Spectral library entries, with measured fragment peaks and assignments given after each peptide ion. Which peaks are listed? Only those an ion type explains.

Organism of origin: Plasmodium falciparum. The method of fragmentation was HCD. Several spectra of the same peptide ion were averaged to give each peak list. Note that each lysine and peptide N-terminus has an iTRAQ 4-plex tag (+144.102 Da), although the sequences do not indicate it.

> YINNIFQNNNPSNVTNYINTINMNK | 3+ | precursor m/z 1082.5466
136.077 = 264 immonium Y
145.109 = 391 intact tag
185.093 = 79 int PS
201.125 = 75 int VT
216.099 = 221 int TN
228.136 = 114 int IN
229.094 = 170 int NN
276.136 = 83 int FQ
281.127 = 116 int NPS-H2O
291.217 = 656 y1
299.137 = 240 int NPS
308.174 = 322 b1
329.184 = 76 int INT
342.180 = 70 int INN
379.164 = 116 int TNY
388.234 = 93 y2-NH3
398.206 = 141 int PSNV
405.260 = 419 y2
421.260 = 173 b2
535.303 = 261 b3
536.303 = 332 y3
621.352 = 139 a4
632.322 = 71 b4-NH3
633.318 = 120 y4-NH3
649.347 = 999 b4
734.437 = 131 a5
762.432 = 689 b5
864.480 = 148 y6
909.503 = 206 b6
961.497 = 92 y7-NH3
978.523 = 199 y7
1037.562 = 75 b7
1091.609 = 94 y8
Chance of being right: 99%